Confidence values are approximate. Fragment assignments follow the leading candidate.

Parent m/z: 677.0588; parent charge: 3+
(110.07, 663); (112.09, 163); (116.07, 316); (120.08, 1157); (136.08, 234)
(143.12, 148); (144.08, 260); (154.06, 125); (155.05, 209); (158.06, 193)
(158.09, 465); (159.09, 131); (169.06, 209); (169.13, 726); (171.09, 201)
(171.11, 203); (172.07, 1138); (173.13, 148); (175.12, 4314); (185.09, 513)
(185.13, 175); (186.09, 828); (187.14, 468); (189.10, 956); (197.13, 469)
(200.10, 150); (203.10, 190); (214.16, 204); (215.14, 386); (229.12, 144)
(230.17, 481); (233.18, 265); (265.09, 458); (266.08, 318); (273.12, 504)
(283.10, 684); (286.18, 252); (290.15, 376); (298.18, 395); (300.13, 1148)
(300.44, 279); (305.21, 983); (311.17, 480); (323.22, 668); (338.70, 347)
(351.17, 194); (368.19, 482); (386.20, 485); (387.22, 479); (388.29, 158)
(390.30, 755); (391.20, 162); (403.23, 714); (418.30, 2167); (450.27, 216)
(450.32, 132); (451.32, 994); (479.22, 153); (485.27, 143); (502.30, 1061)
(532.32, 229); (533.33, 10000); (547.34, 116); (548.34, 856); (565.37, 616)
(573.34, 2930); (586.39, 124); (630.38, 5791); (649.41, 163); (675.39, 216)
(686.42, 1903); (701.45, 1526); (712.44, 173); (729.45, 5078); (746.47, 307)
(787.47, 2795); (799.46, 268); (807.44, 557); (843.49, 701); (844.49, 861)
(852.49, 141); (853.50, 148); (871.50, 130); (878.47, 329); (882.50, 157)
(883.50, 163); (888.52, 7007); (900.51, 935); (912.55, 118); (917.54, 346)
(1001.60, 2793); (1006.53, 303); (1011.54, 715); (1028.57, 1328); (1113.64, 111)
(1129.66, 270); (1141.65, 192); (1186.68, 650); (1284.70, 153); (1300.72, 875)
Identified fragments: 175.12 is y(1) +R | 290.15 is y(2) +D | 403.23 is y(3) +L | 502.30 is y(4) +V | 573.34 is y(5) +A | 686.42 is y(6) +I | 787.47 is y(7) +T | 888.52 is y(8) +T | 1001.60 is y(9) +I | 1129.66 is y(10) +Q | 1186.68 is y(11) +G | 1300.72 is y(12) +N | 418.30 is b(1) +(+304.21)-I | 533.33 is b(2) +D | 630.38 is b(3) +P | 729.45 is b(4) +V | 843.49 is b(5) +N | 900.51 is b(6) +G | 1028.57 is b(7) +Q | 1141.65 is b(8) +I | 158.09 is y(1)-NH3 | 273.12 is y(2)-NH3 | 386.20 is y(3)-NH3 | 485.27 is y(4)-NH3 | 882.50 is b(6)-H2O | 1011.54 is b(7)-NH3 | 390.30 is a(1) | 701.45 is a(4) | 143.12 is AV-CO internal | 144.08 is NG-CO internal | 169.13 is PV-CO internal | 171.11 is AV internal | 172.07 is NG internal | 185.09 is TT-H2O internal | 185.13 is IA internal | 186.09 is GQ internal | 187.14 is IT-CO internal | 197.13 is PV internal | 203.10 is TT internal | 215.14 is IT internal | 229.12 is LD internal | 286.18 is TIA internal | 300.13 is NGQ internal | 311.17 is PVN internal | 368.19 is PVNG internal | 387.22 is TTIA internal | 112.09 is immonium R-NH3 | 305.21 is intact tag | 883.50 is b(6)-H2O isotope
Possible identities:
- (+304.21)-IDPVNGQITTIAVLDR - 0.99
Modified residues: a TMTpro tag on the N-terminus
Elemental formula: C83[13C]7H154N22[15N]2O28
Calculated monoisotopic mass: 2028.1540 Da
Matched intensity: 80%
Bonds covered: 15 of 15
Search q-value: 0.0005
Protein: Cadherin-2 (CDH2, P19022)
Taxon: Homo sapiens
Order taken from the database: none

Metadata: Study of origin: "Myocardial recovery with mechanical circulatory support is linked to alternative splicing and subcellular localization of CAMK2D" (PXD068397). The specimen is from Homo sapiens. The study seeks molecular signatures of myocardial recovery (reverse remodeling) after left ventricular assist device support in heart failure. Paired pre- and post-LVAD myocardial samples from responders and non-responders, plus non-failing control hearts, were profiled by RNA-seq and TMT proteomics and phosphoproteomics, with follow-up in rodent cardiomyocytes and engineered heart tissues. Digestion protease: trypsin. Instrument | Q Exactive HF-X. Fragment peaks have been charge-reduced to 1+ wherever their charge could be determined.